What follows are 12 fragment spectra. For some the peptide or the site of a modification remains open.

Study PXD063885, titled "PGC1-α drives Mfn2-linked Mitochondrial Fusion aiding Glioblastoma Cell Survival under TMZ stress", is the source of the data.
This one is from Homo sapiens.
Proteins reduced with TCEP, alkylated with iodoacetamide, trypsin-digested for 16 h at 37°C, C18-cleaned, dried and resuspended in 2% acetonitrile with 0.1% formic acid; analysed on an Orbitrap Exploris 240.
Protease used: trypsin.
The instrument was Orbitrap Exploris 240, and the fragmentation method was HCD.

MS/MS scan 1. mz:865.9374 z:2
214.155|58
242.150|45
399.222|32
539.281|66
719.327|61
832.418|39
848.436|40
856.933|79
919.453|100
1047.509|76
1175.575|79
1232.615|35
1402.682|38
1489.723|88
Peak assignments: no ion series assigned
Call: unknown

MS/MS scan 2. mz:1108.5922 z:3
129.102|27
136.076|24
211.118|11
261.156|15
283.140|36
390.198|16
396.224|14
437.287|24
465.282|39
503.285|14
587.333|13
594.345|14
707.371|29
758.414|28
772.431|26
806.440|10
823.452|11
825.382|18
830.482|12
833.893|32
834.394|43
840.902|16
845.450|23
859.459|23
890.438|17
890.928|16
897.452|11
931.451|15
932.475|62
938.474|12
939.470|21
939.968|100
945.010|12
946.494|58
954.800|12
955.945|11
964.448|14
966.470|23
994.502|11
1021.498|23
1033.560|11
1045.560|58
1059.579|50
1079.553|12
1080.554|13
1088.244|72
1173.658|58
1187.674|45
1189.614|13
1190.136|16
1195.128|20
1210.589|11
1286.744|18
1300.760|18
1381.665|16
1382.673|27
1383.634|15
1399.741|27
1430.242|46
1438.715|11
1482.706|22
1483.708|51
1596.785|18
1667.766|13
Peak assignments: 946.494: y9 | 1059.579: y10 | 1430.242: y26(2+) | 1187.674: y11 | 834.394: b15(2+) isotope | 465.282: b4 | 833.893: b15(2+) | 772.431: y7 | 437.287: a4 | 859.459: y8 | 1300.760: y12 | 825.382: b15-NH3(2+) | 890.438: b16(2+) | 594.345: y11(2+) | 503.285: y4 | 1189.614: b21(2+) | 823.452: b7 | 994.502: b9 | 955.945: b17(2+)
Call: IITHPNFNGNTLDNDIMLIKLSSPATLNSR(me)
Certainty: very low

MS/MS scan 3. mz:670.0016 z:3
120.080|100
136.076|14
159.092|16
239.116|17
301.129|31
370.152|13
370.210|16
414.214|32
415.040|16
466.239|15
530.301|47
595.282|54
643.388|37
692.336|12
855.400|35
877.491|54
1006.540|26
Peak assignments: 120.080: Imm-F | 595.282: b5 | 877.491: y7 | 530.301: y4 | 643.388: y5 | 855.400: b7 | 1006.540: y8 | 239.116: b2 | 466.239: b4 | 136.076: Imm-Y | 692.336: b6
Call: THNLEPYFESFINNLR(me)
Certainty: fairly high
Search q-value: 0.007; From protein: Keratin, type II cytoskeletal 1 (KRT1, P04264)

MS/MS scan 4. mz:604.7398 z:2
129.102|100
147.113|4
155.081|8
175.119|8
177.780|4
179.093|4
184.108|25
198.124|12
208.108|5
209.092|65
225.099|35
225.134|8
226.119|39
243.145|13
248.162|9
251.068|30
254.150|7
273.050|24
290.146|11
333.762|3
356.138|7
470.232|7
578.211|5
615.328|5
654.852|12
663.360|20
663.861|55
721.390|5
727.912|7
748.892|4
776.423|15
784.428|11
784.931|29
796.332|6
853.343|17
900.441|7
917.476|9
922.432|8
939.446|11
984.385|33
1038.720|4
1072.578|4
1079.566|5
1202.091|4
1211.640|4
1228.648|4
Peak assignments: 225.099: b2 | 984.385: y9 | 853.343: y8 | 290.146: y2 | 175.119: y1 | 356.138: b3
Call: SHMGGNYGDDR
Certainty: high
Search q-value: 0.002; From protein: RNA-binding protein FUS (FUS, P35637); Termini: one end was not made by the enzyme

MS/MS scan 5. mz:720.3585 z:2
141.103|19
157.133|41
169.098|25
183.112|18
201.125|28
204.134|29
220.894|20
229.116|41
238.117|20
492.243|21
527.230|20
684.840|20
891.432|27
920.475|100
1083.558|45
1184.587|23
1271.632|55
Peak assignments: 920.475: y10 | 1271.632: y13 | 1083.558: y11 | 201.125: int. LS | 891.432: b10 | 169.098: b2 | 1184.587: y12 | 684.840: y14(2+) | 238.117: b3-H2O | 141.103: a2 | 183.112: int. LS-H2O
Call: APSTYGGGLSVSSSR(me)
Certainty: very low

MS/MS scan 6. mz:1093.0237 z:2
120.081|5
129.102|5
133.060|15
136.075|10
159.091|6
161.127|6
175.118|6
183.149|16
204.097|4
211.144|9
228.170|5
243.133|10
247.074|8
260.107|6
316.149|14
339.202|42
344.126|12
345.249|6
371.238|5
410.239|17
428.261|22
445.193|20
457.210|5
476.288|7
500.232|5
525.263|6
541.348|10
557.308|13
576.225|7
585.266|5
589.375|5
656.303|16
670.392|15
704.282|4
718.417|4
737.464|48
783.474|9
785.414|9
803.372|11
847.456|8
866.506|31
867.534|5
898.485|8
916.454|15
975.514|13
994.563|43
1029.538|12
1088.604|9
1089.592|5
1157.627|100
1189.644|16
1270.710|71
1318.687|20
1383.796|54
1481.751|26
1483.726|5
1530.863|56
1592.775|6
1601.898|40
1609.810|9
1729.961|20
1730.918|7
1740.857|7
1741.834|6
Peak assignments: no ion series assigned
Call: unassigned

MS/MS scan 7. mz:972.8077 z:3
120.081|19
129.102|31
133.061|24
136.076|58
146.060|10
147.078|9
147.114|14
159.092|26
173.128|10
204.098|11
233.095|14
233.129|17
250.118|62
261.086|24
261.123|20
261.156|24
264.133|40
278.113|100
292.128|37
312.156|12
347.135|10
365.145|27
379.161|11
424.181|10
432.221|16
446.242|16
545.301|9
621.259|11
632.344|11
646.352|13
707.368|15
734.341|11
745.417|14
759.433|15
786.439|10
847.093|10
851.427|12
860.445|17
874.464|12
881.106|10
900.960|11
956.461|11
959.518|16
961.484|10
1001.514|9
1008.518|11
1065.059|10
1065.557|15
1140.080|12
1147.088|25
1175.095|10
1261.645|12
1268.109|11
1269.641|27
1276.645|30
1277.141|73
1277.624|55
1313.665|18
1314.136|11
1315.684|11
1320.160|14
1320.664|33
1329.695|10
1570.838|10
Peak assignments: no ion series assigned
Call: no peptide assigned

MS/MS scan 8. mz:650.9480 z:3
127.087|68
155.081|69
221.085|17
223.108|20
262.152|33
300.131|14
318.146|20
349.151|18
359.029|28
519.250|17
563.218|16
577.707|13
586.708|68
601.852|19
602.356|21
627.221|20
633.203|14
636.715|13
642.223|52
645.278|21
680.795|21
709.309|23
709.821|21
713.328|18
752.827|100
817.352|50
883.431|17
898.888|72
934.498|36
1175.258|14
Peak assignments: no ion series assigned
Call: unknown

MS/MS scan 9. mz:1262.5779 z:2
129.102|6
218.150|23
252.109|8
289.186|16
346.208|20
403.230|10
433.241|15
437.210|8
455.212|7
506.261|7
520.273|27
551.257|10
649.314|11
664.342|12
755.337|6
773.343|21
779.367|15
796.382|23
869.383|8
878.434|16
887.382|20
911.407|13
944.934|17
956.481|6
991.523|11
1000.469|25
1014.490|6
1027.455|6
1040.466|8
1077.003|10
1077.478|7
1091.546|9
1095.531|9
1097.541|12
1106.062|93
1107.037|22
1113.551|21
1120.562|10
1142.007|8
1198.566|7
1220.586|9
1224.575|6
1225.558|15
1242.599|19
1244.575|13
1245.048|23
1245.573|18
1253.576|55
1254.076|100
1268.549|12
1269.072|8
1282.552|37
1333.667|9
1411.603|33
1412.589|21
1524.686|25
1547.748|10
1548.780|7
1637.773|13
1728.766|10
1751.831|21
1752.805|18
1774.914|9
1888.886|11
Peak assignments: no ion series assigned
Call: unidentified

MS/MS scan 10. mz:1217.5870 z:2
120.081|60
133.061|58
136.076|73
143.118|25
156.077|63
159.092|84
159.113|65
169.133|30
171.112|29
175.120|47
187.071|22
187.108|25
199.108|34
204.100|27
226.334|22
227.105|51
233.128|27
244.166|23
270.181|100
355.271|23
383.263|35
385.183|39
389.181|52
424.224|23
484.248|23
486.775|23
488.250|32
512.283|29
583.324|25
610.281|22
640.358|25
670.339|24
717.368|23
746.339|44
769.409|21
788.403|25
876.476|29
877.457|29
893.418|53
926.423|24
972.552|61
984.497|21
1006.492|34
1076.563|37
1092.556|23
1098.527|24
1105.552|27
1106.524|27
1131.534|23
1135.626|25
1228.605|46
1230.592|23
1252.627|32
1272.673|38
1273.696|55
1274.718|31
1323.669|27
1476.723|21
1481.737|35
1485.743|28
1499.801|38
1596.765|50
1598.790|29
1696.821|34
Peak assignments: 136.076: Imm-Y | 120.081: Imm-F | 893.418: y8 | 1596.765: y15 | 175.120: y1 | 746.339: y7 | 1481.737: y14 | 1006.492: y9 | 1252.627: y11 | 1323.669: y12 | 1105.552: y10 | 424.224: b3 | 610.281: b5
Call: FLYGEQVDGTAFVIFGVQDGDR at M+1
Certainty: fairly high
Other contenders: FLYGEQ(deam)VDGTAFVIFGVQDGDR [very low]
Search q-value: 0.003; From protein: Complement C3 (C3, Q2UVX4)

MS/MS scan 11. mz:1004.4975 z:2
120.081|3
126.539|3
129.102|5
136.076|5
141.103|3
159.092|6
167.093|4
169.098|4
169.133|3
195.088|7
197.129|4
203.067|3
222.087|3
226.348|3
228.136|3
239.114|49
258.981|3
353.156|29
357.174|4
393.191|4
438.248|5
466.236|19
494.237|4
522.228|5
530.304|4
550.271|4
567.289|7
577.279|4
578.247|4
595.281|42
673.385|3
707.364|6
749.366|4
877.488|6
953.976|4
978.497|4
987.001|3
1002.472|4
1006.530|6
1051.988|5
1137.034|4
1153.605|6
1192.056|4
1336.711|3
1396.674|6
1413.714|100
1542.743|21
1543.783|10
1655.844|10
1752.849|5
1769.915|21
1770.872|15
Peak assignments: 1413.714: y11 | 239.114: b2 | 595.281: b5 | 353.156: b3 | 1542.743: y12 | 466.236: b4 | 1655.844: y13 | 567.289: a5 | 1153.605: y9 | 1006.530: y8 | 1396.674: y11-NH3 | 707.364: y11(2+) | 877.488: y7 | 438.248: a4 | 136.076: Imm-Y | 1752.849: y14-NH3 | 494.237: int. HNLE | 1002.472: b8 | 530.304: y4 | 357.174: int. NLE | 953.976: y15(2+) | 577.279: b5-H2O | 578.247: b5-NH3 | 228.136: int. NL | 120.081: Imm-F
Call: THNLEPYFESFINNLR(me)
Certainty: fairly high
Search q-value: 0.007; From protein: Keratin, type II cytoskeletal 1 (KRT1, P04264)

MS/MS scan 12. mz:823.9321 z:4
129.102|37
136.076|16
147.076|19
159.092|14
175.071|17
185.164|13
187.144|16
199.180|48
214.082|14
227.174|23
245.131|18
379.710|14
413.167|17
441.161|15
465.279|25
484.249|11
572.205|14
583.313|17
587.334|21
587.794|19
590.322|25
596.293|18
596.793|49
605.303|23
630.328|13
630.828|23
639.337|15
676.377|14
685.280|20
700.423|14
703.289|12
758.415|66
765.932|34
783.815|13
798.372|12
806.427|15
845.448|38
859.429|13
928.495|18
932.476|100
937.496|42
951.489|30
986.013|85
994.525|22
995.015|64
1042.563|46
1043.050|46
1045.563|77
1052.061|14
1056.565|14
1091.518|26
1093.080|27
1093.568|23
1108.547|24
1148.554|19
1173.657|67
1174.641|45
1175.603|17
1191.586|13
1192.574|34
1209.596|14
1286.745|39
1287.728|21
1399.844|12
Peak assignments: 932.476: y9 | 986.013: y18(2+) | 1045.563: y10 | 1173.657: y11 | 758.415: y7 | 596.793: b11-NH3(2+) | 199.180: a2 | 1042.563: y19(2+) | 937.496: b8 | 1286.745: y12 | 845.448: y8 | 1192.574: b11-NH3 | 765.932: y14(2+) | 1093.080: y20(2+) | 1091.518: b10-NH3 | 590.322: y5 | 465.279: b4 | 1108.547: b10 | 605.303: b11(2+) | 227.174: b2 | 994.525: b9 | 587.334: y11(2+) | 147.076: int. SS-CO | 928.495: y17(2+) | 596.293: b11-H2O(2+) | 245.131: int. IM | 175.071: int. SS | 441.161: int. LDN(-nh3)D | 806.427: b7-NH3 | 379.710: y7(2+) | 676.377: b6 | 700.423: y13(2+) | 1209.596: b11 | 1191.586: b11-H2O | 1399.844: y13
Call: IITHPNFNGNTLDN(-nh3)DIMLIKLSSPATLNSR
Certainty: medium